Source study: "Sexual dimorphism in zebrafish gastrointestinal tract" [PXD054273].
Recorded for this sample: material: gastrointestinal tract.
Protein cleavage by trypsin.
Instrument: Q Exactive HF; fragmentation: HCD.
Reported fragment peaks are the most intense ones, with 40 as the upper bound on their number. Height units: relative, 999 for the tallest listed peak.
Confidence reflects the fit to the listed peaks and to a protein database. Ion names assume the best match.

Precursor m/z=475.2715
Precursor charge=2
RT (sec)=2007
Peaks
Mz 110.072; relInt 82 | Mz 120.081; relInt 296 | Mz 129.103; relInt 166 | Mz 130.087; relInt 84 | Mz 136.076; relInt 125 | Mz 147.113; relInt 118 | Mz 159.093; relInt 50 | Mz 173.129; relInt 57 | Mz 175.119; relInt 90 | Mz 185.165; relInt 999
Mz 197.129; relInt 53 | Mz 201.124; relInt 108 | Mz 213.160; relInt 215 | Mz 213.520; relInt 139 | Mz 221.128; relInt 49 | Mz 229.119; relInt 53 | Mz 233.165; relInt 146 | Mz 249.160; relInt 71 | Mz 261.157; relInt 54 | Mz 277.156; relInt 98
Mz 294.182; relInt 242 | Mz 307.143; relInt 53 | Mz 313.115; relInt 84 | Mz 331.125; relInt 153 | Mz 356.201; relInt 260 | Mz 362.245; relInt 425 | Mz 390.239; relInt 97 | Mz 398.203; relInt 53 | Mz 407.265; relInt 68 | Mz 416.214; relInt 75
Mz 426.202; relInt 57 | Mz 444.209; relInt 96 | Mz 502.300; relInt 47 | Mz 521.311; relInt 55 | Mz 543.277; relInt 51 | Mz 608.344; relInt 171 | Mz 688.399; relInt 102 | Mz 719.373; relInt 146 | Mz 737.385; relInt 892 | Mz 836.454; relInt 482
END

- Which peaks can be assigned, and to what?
  185.165 a2 | 737.385 y6 | 836.454 y7 | 120.081 immonium F | 294.182 y2 | 213.160 b2 | 608.344 y5 | 129.103 y1-H2O | 331.125 int. ESN | 719.373 y6-H2O | 147.113 y1 | 201.124 int. VE-CO | 277.156 y2-NH3 | 390.239 y3-NH3 | 444.209 int. ESNL | 130.087 y1-NH3 | 313.115 int. ESN-H2O | 407.265 y3 | 521.311 y4 | 261.157 y4^2 | 229.119 int. VE | 543.277 b5

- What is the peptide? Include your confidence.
  1) IVESNLFK - very strong, 99%

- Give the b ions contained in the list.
  b2 and b5.

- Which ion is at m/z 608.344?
  The peak at m/z 608.344 is assigned to y5, which represents the last 5 residues (SNLFK), charge 1+.